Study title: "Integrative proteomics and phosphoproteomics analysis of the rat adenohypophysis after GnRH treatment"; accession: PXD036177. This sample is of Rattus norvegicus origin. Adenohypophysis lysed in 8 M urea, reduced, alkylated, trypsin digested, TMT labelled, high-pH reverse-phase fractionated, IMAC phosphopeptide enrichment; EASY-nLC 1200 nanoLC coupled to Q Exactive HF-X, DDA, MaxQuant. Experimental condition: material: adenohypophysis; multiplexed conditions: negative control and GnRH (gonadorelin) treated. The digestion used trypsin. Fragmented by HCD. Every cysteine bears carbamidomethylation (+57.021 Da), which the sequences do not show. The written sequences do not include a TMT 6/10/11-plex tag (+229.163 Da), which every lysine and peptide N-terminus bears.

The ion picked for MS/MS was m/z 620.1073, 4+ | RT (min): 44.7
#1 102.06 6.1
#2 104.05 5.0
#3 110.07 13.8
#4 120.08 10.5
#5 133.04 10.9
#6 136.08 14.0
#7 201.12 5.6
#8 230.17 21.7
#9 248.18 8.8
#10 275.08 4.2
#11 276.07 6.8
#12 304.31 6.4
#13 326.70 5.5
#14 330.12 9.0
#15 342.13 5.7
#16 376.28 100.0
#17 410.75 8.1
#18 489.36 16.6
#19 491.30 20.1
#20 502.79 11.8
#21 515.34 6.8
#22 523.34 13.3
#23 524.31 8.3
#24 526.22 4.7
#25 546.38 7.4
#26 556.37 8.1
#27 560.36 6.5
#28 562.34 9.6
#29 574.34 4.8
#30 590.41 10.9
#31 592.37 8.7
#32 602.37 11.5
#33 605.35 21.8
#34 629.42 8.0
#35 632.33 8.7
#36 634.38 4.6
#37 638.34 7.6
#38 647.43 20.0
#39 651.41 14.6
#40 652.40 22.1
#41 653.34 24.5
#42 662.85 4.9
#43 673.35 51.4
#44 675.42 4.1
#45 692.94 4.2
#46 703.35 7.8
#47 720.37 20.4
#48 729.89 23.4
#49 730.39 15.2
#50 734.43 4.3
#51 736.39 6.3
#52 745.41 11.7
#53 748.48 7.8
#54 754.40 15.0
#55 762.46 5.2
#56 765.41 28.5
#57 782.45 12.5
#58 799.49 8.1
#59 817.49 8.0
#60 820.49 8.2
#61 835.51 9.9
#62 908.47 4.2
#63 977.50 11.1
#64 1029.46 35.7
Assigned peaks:
376.28	y1 +K
489.36	y2 +I
590.41	y3 +T
647.43	y4 +G
748.48	y5 +T
835.51	y6 +S
515.34	b3 +LTA
652.40	b4 +H
326.70	b4^2
820.49	b6 +PA
410.75	b6^2
502.79	b8^2 +PS
673.35	b11^2 +PED
729.89	b12^2 +L
765.41	b13^2 +A
629.42	y4-18
817.49	y6-18
201.12	int LS
342.13	int PED
526.22	int PSPED
102.06	immonium E
110.07	immonium H
230.17	tag ion
Suggested sequence: LTAHPAPSPEDLALSTGTIK (near certain)
Modified residues: only the fixed ones
Monoisotopic mass: 2476.3943 Da
Cleavages seen: 13 of 19
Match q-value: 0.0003
Residues the ladder does not order: L1-A3, P5-A6, P7-S8, P9-D11